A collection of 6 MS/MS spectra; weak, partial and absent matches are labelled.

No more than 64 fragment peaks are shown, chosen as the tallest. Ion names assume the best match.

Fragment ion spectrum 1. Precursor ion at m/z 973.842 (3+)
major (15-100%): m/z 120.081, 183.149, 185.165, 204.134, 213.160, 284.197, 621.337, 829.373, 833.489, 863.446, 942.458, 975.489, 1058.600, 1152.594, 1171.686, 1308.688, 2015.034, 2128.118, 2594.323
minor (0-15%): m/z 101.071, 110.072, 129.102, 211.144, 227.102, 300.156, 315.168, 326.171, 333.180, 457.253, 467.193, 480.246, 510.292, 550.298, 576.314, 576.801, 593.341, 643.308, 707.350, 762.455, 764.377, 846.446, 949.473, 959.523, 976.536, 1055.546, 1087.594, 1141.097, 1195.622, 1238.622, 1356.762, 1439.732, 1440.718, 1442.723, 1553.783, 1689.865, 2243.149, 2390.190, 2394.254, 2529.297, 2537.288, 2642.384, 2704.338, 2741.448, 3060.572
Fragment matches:
y4 457.253
y20^2 1141.097
y21 2394.254
y23 2594.323
b2 227.102
b3 326.171
b18-NH3^2 975.489
imm. H 110.072
imm. F 120.081
Best hit: PEVEAIATDELLKLEEEGFHVIPNAR
Chance of being right: 40%

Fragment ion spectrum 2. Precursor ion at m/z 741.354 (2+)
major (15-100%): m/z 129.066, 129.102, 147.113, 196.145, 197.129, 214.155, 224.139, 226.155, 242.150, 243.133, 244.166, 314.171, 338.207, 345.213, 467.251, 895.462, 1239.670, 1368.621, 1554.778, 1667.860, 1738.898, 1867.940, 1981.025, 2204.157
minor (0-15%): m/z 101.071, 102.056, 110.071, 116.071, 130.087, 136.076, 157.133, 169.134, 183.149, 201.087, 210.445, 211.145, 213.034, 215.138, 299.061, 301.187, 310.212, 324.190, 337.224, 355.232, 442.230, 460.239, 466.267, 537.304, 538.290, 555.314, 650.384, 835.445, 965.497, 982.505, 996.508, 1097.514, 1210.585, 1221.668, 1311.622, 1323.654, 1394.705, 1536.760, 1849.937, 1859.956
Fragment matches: no ion series assigned
Best hit: not identified

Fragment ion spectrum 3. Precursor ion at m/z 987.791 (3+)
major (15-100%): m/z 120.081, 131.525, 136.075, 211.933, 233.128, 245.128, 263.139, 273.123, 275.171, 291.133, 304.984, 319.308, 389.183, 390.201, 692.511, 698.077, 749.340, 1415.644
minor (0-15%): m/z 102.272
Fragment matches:
y3 275.171
b2 291.133
b3 390.201
b12 1415.644
b2-H2O 273.123
a2 263.139
int PYQ 389.183
imm. F 120.081
imm. Y 136.075
Best hit: E[+14.0157]FVLDMAETHDIPYQYFVSGGGTDAGK
Chance of being right: 40%

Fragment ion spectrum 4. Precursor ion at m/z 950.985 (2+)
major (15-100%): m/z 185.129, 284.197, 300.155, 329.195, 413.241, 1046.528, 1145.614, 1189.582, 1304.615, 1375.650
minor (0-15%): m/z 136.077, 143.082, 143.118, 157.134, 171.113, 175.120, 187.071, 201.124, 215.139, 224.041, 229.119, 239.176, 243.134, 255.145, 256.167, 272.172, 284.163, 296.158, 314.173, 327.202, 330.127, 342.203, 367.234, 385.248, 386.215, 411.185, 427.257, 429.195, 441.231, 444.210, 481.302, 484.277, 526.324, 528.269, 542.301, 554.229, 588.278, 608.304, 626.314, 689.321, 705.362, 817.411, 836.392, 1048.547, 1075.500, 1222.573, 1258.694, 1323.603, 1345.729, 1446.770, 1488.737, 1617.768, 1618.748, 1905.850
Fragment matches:
y1 175.120
y2 272.172
y3 386.215
y5 588.278
y6 689.321
y7 836.392
y9 1046.528
y10 1189.582
y11 1304.615
y12 1375.650
y13 1488.737
y14 1617.768
b2 185.129
b3 284.197
b4 413.241
b5 526.324
y2-NH3 255.145
a2 157.134
a4 385.248
int AV-CO 143.118
int AV 171.113
int AD 187.071
int VE-CO 201.124
int EL-CO 215.139
int VE 229.119
int EL 243.134
int ELA-H2O 296.158
int AVE 300.155
int ELA 314.173
int VEL 342.203
int ELAD 429.195
Best hit: IAVELADE[+14.0157]PIFTSDNPR
Chance of being right: 90%
Calculated monoisotopic mass: 1899.9578 Da; Protein match: UDP-N-acetylmuramoyl-L-alanyl-D-glutamate--2,6-diaminopimelate ligase (murE, Q03523); Position in protein: 395-411

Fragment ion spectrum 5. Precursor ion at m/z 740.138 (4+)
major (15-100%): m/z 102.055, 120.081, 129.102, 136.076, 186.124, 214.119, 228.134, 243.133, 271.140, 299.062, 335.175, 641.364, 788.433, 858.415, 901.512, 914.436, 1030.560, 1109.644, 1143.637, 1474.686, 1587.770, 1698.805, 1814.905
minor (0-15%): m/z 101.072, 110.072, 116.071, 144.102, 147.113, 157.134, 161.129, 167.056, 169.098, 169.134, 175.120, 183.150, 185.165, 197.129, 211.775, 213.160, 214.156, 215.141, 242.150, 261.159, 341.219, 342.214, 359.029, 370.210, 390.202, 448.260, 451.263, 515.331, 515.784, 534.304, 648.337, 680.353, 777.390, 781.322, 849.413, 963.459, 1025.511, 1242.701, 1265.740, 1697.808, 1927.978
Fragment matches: no ion series assigned
Best hit: unidentified

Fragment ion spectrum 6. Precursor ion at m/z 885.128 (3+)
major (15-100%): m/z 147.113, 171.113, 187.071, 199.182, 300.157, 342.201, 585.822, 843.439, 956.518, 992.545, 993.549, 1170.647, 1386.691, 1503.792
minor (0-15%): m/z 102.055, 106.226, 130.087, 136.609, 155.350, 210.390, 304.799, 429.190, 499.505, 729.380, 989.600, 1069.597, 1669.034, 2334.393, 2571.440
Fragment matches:
y1 147.113
y11 1170.647
y11^2 585.822
y14^2 729.380
y18^2 956.518
b2 171.113
b3 300.157
b4 429.190
y1-NH3 130.087
int DIL 342.201
imm. E 102.055
Best hit: LGEEQNADILIATDP[+15.9949]DADRLGIAVK
Chance of being right: 35%

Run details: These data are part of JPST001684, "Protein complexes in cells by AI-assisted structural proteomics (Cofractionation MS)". Sample source (organism): Bacillus subtilis subsp. subtilis str. 168. The sample was digested using trypsin. Tandem mass spectra were obtained on Q Exactive.